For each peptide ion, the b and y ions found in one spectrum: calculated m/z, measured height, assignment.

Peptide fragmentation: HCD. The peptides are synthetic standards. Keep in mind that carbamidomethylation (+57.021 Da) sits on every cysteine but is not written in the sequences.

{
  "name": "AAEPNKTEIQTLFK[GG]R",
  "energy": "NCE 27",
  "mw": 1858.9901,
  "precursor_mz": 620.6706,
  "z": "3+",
  "masses": [143.081, 175.119, 272.124, 339.208, 389.732, 417.257, 421.206, 453.761, 477.748, 510.303, 541.777, 564.325, 592.301, 611.315, 677.409, 689.396, 712.362, 746.418, 778.457, 794.944, 841.405, 859.465, 894.984, 906.516, 954.489, 1019.600, 1082.548, 1183.595, 1249.690],
  "heights": [34, 5, 17, 5, 4, 8, 4, 3, 3, 4, 4, 49, 7, 3, 28, 5, 5, 5, 60, 100, 31, 9, 4, 22, 22, 4, 5, 2, 3],
  "ann": ["b2", "y1", "b3", "y4++", "y5++", "y2", "b8++", "y6++", "b9++", "y7++", "b10++", "y3", "b11++", "b6", "y4", "y10++", "b7", "y11++", "y5", "y12++", "b8", "y13++", "y14++", "y6", "b9", "y7", "b10", "b11", "y9"]
}

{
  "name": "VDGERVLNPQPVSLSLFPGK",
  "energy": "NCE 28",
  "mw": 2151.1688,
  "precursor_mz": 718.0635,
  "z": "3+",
  "masses": [204.134, 215.103, 301.187, 442.235, 448.255, 490.762, 522.808, 554.791, 557.268, 561.340, 603.317, 635.364, 648.372, 656.336, 692.385, 761.456, 769.420, 848.488, 883.463, 947.556, 969.544, 1044.609, 1108.575, 1269.720],
  "heights": [2, 5, 24, 9, 10, 10, 21, 15, 2, 4, 3, 8, 7, 4, 2, 4, 17, 20, 88, 6, 3, 100, 26, 1],
  "ann": ["y2", "b2", "y3", "b8++", "y4", "b9++", "y10++", "b10++", "b5", "y5", "b11++", "y12++", "y6", "b6", "y13++", "y7", "b7", "y8", "b8", "y9", "y18++", "y10", "b10", "y12"]
}

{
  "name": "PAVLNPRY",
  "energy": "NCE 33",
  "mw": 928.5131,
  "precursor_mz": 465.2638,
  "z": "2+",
  "masses": [169.097, 182.081, 268.166, 381.250, 435.235, 495.293, 549.278, 662.362, 761.430, 832.468],
  "heights": [83, 1, 27, 3, 25, 1, 34, 74, 89, 100],
  "ann": ["b2", "y1", "b3", "b4", "y3", "b5", "y4", "y5", "y6", "y7"]
}

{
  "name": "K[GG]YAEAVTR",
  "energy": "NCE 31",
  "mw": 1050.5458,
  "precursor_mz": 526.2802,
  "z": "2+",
  "masses": [175.119, 276.167, 375.235, 406.208, 446.272, 477.246, 575.315, 606.288, 646.352, 677.325, 776.394, 809.415],
  "heights": [4, 7, 6, 10, 17, 9, 22, 2, 100, 2, 2, 42],
  "ann": ["y1", "y2", "y3", "b2", "y4", "b3", "y5", "b4", "y6", "b5", "b6", "y7"]
}

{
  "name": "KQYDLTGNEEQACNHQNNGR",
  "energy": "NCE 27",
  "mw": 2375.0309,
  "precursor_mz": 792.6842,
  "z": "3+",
  "masses": [257.161, 535.251, 535.731, 588.285, 664.281, 725.344, 749.383, 814.335, 864.859, 921.401, 978.914, 999.417, 1060.446, 1070.454, 1124.475],
  "heights": [9, 18, 9, 18, 9, 9, 9, 36, 45, 36, 36, 9, 100, 18, 36],
  "ann": ["b2", "b4", "y9++", "y5", "y11++", "y6", "b6", "y14++", "y15++", "y16++", "y17++", "y8", "y18++", "y9", "y19++"]
}

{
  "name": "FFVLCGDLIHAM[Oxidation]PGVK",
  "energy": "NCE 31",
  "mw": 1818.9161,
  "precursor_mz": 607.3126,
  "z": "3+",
  "masses": [147.113, 246.181, 295.144, 378.197, 394.213, 400.255, 547.291, 548.795, 577.305, 618.328, 657.321, 713.863, 755.387, 763.397, 836.931, 837.413, 868.471, 981.555, 1153.603, 1313.634],
  "heights": [37, 3, 100, 3, 19, 29, 8, 2, 24, 15, 99, 96, 41, 80, 9, 8, 17, 4, 16, 9],
  "ann": ["y1", "y2", "b2", "y7++", "b3", "y4", "y5", "y10++", "y11++", "y6", "y12++", "y13++", "y7", "y14++", "y15++", "b15++", "y8", "y9", "y11", "y12"]
}

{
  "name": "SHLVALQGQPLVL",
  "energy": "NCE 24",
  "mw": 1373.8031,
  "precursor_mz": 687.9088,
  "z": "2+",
  "masses": [132.102, 225.098, 231.170, 338.182, 344.254, 375.219, 403.730, 437.251, 441.307, 467.759, 508.288, 516.285, 569.366, 572.827, 621.372, 622.362, 626.387, 749.430, 754.446, 806.452, 867.530, 934.510, 938.567, 1031.563, 1144.647, 1243.716],
  "heights": [2, 4, 33, 7, 1, 6, 3, 13, 77, 27, 14, 75, 1, 75, 20, 65, 2, 19, 4, 6, 2, 100, 2, 1, 30, 2],
  "ann": ["y1", "b2", "y2", "b3", "y3", "b7++", "b8++", "b4", "y4", "b9++", "b5", "b10++", "y5", "b11++", "b6", "b12++", "y6", "b7", "y7", "b8", "y8", "b9", "y9", "b10", "b11", "b12"]
}

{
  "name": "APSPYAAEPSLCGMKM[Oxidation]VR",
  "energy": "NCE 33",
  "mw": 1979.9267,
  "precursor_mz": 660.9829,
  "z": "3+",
  "masses": [169.097, 175.119, 256.129, 421.223, 449.209, 505.751, 549.318, 597.793, 662.315, 697.833, 733.352, 737.380, 787.362, 814.883, 863.410, 897.410, 906.926, 1010.494, 1097.526, 1194.579, 1323.622, 1394.659, 1465.696],
  "heights": [36, 10, 23, 3, 8, 6, 4, 100, 13, 31, 48, 17, 9, 24, 29, 26, 12, 3, 4, 55, 9, 7, 2],
  "ann": ["b2", "y1", "b3", "y3", "y7++", "y8++", "y4", "y10++", "y11++", "y12++", "y13++", "y6", "b8", "y14++", "y15++", "y7", "y16++", "y8", "y9", "y10", "y11", "y12", "y13"]
}

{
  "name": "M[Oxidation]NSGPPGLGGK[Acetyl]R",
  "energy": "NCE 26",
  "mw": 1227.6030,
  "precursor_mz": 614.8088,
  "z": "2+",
  "masses": [175.119, 262.086, 345.224, 349.118, 402.246, 406.139, 412.243, 440.754, 459.267, 484.270, 503.192, 572.352, 629.373, 657.266, 726.426, 770.350, 823.478, 880.500, 967.532, 1081.575],
  "heights": [15, 90, 4, 40, 14, 34, 74, 11, 64, 5, 4, 12, 21, 2, 56, 9, 100, 93, 57, 8],
  "ann": ["y1", "b2", "y2", "b3", "y3", "b4", "y8++", "y9++", "y4", "y10++", "b5", "y5", "y6", "b7", "y7", "b8", "y8", "y9", "y10", "y11"]
}

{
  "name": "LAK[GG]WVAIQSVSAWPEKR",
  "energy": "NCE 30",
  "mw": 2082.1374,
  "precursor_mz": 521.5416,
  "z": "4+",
  "masses": [175.119, 185.128, 303.214, 356.711, 358.198, 392.229, 393.716, 427.266, 432.257, 434.238, 437.233, 486.767, 529.309, 530.283, 556.317, 594.312, 613.346, 633.679, 650.854, 686.373, 712.414, 715.389, 783.451, 786.426, 873.458, 896.535, 972.526, 1059.558],
  "heights": [23, 24, 20, 7, 13, 6, 6, 10, 3, 5, 39, 17, 100, 74, 5, 65, 16, 5, 31, 28, 29, 35, 66, 20, 68, 11, 14, 18],
  "ann": ["y1", "b2", "y2", "b5++", "y5++", "b6++", "y6++", "b3", "y3", "y11+++", "y7++", "y8++", "y4", "y9++", "b9++", "y10++", "b4", "y15+++", "y11++", "y12++", "b5", "y5", "b6", "y6", "y7", "b7", "y8", "y9"]
}